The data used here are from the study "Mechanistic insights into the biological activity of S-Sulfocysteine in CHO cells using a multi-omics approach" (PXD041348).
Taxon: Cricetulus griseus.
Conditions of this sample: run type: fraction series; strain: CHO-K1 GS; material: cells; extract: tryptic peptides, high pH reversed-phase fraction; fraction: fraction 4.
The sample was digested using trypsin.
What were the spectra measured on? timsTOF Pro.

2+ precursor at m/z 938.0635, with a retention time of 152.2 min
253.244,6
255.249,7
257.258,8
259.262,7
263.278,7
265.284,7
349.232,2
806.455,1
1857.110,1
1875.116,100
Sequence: [+304.2071]-ITSEALLVTQQLVR
Match confidence: tentative
Other possibilities: none close
Precursor neutral mass: 1874.112 Da
Peak assignments: 806.455 is b5+, 1875.116 is p+